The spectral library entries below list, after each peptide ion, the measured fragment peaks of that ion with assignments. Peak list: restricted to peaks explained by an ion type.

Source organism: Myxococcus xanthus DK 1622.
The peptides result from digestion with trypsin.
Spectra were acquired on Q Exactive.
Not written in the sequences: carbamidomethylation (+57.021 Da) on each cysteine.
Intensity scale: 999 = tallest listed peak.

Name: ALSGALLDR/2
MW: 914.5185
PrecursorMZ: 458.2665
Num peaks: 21
86.097 972 Imm-L/I
145.061 48 int(SG)
157.134 999 a2
173.128 19 int(LS-CO)
175.119 262 y1
183.113 19 int(LS-H2O)
185.129 274 b2
198.088 16 int(SGA-H2O)
201.124 14 int(LS)
216.097 87 int(SGA)
227.177 18 int(LL)
290.146 42 y2
301.186 12 a4
311.171 16 b4-H2O
329.181 48 b4
386.201 15 y3-NH3
403.229 90 y3
516.315 122 y4
587.351 58 y5
644.373 124 y6
731.404 534 y7
Reliability: 0.99

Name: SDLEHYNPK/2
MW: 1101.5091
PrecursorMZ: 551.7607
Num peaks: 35
84.081 319 Imm-K-NH3
86.097 999 Imm-L/I
102.055 65 Imm-E
110.072 311 Imm-H
129.102 615 y1-H2O
130.086 63 y1-NH3
136.075 97 Imm-Y
147.113 195 y1
175.072 143 a2
203.066 281 b2
215.139 102 int(LE-CO)
226.155 124 y2-H2O
243.134 69 int(LE)
244.166 445 y2
267.109 62 int(EH)
288.155 35 a3
298.139 72 b3-H2O
316.149 132 b3
329.669 220 y5++
341.182 79 y3-NH3
358.210 170 y3
380.195 35 int(LEH)
385.184 39 y6-H2O++
394.191 56 y6++
415.172 103 int(HYN)
450.734 218 y7++
508.246 130 y8++
521.273 226 y4
554.255 73 a5
582.253 113 b5
658.331 276 y5
745.315 77 b6
769.362 62 y6-H2O
787.372 187 y6
859.351 125 b7
Reliability: 0.99